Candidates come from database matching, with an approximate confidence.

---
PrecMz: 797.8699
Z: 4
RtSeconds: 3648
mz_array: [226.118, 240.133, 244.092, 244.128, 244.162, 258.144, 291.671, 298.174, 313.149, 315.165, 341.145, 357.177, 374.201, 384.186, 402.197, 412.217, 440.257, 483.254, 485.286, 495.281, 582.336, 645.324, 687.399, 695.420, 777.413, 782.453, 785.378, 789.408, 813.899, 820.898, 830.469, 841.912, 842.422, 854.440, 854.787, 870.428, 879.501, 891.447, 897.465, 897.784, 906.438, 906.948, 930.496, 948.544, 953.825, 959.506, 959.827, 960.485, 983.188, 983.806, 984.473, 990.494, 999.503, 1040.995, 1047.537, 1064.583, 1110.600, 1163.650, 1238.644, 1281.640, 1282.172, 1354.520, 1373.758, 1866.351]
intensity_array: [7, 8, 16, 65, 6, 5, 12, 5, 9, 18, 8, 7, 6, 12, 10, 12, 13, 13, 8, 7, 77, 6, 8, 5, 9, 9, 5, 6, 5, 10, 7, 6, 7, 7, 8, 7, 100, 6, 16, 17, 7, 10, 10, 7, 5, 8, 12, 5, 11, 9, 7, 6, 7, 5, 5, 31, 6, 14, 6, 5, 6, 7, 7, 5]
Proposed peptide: KYTELPHGAISEDQAVGPADIPCDSTGQTST
How sure: 60%
Not ruled out: anything else - 40%
Neutral mass: 3187.450 Da
Explained peaks:
| m/z | ion |
|---|---|
| 785.378 | b14 2+ |
| 820.898 | b15 2+ |
| 870.428 | b16 2+ |
| 1110.600 | b10 |

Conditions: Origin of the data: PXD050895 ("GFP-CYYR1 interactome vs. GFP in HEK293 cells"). This sample is of Homo sapiens origin. The sample: strain: HEK293; material: cell lysate; extract: GFP-Trap affinity pull-down. Proteolytic enzyme: trypsin. Run on Q Exactive HF-X, fragmented with HCD.